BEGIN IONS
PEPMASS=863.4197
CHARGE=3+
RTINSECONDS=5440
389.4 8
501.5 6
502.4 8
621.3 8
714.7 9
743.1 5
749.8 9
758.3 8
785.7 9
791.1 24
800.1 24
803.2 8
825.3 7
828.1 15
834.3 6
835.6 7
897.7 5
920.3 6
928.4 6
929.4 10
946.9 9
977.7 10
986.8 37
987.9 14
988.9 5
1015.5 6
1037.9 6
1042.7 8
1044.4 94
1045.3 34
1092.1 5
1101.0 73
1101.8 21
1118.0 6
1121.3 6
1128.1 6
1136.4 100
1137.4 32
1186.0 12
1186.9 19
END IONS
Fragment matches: 501.5 (y5) | 621.3 (y12 2+) | 749.8 (y15 2+ +ASV) | 800.1 (y16 2+ +T) | 929.4 (y18 2+ +EE) | 986.8 (y19 2+ +D) | 1101.0 (y21 2+ +LD) | 1136.4 (y22 2+ +A) | 1186.0 (y23 2+ +V) | 389.4 (b4) | 502.4 (b5 +L) | 977.7 (y19-H2O 2+) | 791.1 (y16-H2O 2+ or y23 3+) | 1044.4 (b20 2+ or y20 2+)
Assignment: AFVALDDEETASVSTATEHIAASPR
Confidence: highly likely
Modified residues: none; Elemental formula: C110H174N30O42; Calculated mass: 2587.2402 Da; Matched intensity: 61%; Neutral mass: 2587.237 Da; Stretches of unproven order: A1-F2, A11-V13, S14-I20, A21-R25

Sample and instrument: Derived from Haloferax volcanii. Sample conditions: material: cytoplasmic extract, nickel affinity eluate; extract: His6-tag co-affinity isolation, tryptic digest. Protein cleavage by trypsin. Precursors were fragmented using CID; instrument: LTQ Orbitrap Velos. MS2 resolution: low (0.5 m/z tolerance).